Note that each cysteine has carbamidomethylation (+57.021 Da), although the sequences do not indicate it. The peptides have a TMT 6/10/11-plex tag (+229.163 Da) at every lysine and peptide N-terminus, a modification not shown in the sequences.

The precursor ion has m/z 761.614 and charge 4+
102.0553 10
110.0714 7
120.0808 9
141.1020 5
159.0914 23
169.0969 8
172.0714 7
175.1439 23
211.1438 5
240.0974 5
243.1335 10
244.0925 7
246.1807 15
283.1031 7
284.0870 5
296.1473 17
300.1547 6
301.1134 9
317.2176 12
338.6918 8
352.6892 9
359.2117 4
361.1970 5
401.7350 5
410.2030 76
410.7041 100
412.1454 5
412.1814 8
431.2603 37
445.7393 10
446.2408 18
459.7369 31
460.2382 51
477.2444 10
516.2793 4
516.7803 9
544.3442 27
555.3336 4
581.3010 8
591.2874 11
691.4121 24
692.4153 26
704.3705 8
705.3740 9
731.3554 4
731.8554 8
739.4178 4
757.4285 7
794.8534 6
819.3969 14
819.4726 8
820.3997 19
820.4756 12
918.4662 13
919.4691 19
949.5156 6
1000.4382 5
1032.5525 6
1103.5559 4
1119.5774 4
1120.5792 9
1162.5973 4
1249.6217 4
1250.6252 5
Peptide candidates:
1. EPVTTWTPAAGDPLYHDDTEGAEWR | strong
Modified residues: only the fixed ones; Chemical formula: C133[13C]4H196N33[15N]O45; Intensity explained: 9%; Cleavages seen: 6 of 24; Protein: 3-methyl-2-oxobutanoate dehydrogenase subunit VorB (vorB, A0A6P1ZL90); Neutral mass: 3042.427 Da
Ion assignments: imm E = 102.0553, imm H = 110.0714, imm W = 159.0914, b(1) = 359.2117, y(2) = 361.1970, b(3) = 555.3336, b(5)-18 = 739.4178, b(5) = 757.4285, y(13)(2+) = 794.8534, y(18)(2+) = 1000.4382

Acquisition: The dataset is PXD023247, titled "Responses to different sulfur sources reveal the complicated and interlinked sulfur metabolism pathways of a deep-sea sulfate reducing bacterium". The sample was prepared from Oceanidesulfovibrio marinus. Sample conditions: run type: fraction series; strain: CS1; material: cells. The proteins were cleaved with trypsin. MS/MS on Q Exactive Plus, fragmentation by HCD.